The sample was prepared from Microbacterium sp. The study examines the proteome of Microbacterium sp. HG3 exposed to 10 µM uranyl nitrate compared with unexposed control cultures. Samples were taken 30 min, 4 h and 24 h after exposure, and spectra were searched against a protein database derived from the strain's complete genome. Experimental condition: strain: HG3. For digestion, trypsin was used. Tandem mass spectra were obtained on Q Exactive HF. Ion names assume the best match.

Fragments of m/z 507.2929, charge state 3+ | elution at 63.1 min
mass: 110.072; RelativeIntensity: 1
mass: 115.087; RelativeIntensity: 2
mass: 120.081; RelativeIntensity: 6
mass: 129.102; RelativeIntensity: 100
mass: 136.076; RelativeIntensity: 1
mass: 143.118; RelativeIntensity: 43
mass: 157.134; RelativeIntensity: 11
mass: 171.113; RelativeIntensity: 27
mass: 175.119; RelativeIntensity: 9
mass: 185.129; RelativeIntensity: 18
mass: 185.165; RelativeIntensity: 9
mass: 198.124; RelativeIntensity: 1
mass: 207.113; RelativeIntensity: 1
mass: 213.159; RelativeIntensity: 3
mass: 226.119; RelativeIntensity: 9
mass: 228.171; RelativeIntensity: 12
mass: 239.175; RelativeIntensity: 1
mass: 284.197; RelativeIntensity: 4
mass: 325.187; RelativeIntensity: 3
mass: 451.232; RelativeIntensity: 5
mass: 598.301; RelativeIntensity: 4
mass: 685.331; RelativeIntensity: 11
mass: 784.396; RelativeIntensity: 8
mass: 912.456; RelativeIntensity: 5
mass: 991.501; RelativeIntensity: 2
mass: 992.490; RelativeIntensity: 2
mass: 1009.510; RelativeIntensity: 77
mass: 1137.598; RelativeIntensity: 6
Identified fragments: 175.119 is y1 +R, 451.232 is y3 +FE, 226.119 is y3^2, 598.301 is y4 +F, 685.331 is y5 +S, 784.396 is y6 +V, 912.456 is y7 +Q, 1009.510 is y8 +P, 1137.598 is y9 +K, 171.113 is b2 +VA, 284.197 is b3 +L, 991.501 is y8-18, 992.490 is y8-17, 143.118 is a2, 157.134 is internal AL-28, 185.129 is internal AL, 185.165 is internal LV-28, 213.159 is internal LV, 228.171 is internal VK, 325.187 is internal PQV, 120.081 is immonium F
Proposed sequence: VALVKPQVSFFER
Conf.: firm
PTMs: none | Elemental formula: C72H114N18O18 | Calculated mass: 1518.8558 Da | Mass error: +0.7 ppm | Explained intensity: 72% | Order not shown by the fragments: V1-A2, F11-E12